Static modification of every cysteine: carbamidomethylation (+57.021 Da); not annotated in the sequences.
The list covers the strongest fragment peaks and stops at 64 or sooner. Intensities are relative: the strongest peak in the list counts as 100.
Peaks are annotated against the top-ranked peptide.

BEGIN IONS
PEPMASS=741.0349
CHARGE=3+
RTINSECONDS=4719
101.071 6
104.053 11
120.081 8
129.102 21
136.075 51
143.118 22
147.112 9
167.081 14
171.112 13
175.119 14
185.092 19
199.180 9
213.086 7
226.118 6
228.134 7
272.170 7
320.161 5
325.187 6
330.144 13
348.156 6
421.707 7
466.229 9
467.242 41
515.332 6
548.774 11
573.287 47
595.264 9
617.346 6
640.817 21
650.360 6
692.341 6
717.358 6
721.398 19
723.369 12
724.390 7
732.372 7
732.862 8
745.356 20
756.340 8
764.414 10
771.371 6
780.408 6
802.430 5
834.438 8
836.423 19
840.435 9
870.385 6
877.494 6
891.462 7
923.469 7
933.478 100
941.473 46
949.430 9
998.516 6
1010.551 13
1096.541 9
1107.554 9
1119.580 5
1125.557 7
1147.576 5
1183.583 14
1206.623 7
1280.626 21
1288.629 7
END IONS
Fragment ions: 175.12 [y1 +R], 650.36 [y5], 721.40 [y6 +A], 836.42 [y7 +D], 933.48 [y8 +P], 467.24 [y8 2+], 1096.54 [y9 +Y], 548.77 [y9 2+], 1183.58 [y10 +S], 1280.63 [y11 +P], 640.82 [y11 2+], 171.11 [b2 +GL], 228.13 [b3 +G], 745.36 [b7], 421.71 [b8 2+ +P], 941.47 [b9 +V], 1125.56 [b11 +PS], 1288.63 [b12 +Y], 923.47 [b9-H2O], 1107.55 [b11-H2O], 143.12 [a2], 717.36 [a7], 167.08 [int PS-H2O], 185.09 [int PS], 213.09 [int PD], 330.14 [int PSY-H2O], 348.16 [int PSY], 104.05 [Imm-M], 120.08 [Imm-F], 136.08 [Imm-Y]
What it could be:
- GLGEMKEPVPSYPDANFTIR	0.99
Mass error: -2.5 ppm; Intensity explained: 65%; Measured neutral mass: 2220.083 Da

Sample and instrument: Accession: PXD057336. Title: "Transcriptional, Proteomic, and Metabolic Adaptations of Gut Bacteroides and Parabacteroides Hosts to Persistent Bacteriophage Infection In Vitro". The enzyme used for digestion was trypsin. Spectra were acquired by HCD fragmentation; the instrument was Orbitrap Exploris 480.